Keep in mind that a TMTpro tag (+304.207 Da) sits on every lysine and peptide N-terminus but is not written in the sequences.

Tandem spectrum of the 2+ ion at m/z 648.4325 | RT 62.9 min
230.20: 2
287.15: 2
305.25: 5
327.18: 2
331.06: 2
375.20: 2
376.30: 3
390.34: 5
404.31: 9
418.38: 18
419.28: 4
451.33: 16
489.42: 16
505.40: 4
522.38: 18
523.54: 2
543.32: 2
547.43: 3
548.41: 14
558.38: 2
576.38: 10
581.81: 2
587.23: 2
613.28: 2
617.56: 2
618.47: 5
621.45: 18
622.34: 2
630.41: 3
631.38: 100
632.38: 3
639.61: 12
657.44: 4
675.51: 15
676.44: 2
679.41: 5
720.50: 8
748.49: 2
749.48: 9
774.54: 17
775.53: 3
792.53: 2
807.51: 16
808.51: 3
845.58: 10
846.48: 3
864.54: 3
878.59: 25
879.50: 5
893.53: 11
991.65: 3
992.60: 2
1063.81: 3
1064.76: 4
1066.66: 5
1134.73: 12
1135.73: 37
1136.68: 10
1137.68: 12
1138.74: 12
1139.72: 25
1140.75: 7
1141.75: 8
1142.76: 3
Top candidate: LASVVAK
Estimated probability: 0.99
Alternative assignments: -
PTMs: only the fixed ones; Theoretical neutral mass: 1294.8470 Da; Matched intensity: 45%; Bonds covered: 6 of 6; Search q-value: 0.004; From protein: Large ribosomal subunit protein uL13 (RpL13A, Q9VNE9); Taxon: Drosophila melanogaster; Measured neutral mass: 1294.850 Da; Residues whose order the peaks leave open: none
Assigned peaks:
390.34  a1
404.31  y5^2+
418.38  b1
419.28  b1 M+1
451.33  y1
489.42  b2
505.40  y2-NH3
522.38  y2
523.54  y2 M+1
548.41  a3
558.38  b3-H2O
576.38  b3
621.45  y3
622.34  y3 M+1
639.61  p-H2O^2+
657.44  b4-H2O
675.51  b4
676.44  b4 M+1
720.50  y4
774.54  b5
775.53  b5 M+1
807.51  y5
808.51  y5 M+1
845.58  b6
846.48  b6 M+1
878.59  y6
879.50  y6 M+1

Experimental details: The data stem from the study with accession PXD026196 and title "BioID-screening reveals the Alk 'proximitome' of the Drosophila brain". The biological source of the sample is Drosophila melanogaster. Enzyme used for proteolysis: trypsin. The spectra come from Orbitrap Fusion Lumos, and fragmentation was by CID. Expect fragment mass errors of up to 0.5 m/z.